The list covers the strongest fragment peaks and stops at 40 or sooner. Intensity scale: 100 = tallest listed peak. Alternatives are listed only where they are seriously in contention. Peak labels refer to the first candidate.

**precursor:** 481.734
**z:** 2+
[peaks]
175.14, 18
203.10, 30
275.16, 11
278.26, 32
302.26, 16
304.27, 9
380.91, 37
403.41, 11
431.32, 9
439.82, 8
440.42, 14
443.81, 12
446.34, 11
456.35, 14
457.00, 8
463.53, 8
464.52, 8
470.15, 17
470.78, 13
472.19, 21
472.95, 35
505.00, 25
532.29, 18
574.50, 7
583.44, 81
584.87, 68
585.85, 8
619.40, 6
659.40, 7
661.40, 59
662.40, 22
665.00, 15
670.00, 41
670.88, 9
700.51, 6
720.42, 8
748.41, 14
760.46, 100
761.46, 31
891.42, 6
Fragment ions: 175.14 [y1 or a2], 203.10 [b2], 302.26 [b3], 304.27 [y2], 380.91 [y6++], 403.41 [y3], 431.32 [b4], 446.34 [y7++], 472.95 [parent-H2O++], 532.29 [y4], 659.40 [b6], 661.40 [y5], 662.40 [y5 isotope], 760.46 [y6], 761.46 [y6 isotope], 891.42 [y7]
Rank 1: AMVEEVER
Probability: 0.99
Modified residues: none; Elemental formula: C39H67N11O15S; Monoisotopic mass: 961.4539 Da; Explained intensity: 48%; Backbone bonds with an ion: 6 of 7; Precursor neutral mass: 961.453 Da; Order not shown by the fragments: E7-R8

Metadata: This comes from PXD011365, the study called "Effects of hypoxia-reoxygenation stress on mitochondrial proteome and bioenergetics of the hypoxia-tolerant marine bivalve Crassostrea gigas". The specimen is from Magallana gigas. Recorded for this sample: material: gill mitochondria; extract: phosphoprotein-enriched mitochondrial proteins. The digest was prepared with trypsin. Fragment masses are of low resolution, good to about 0.5 m/z.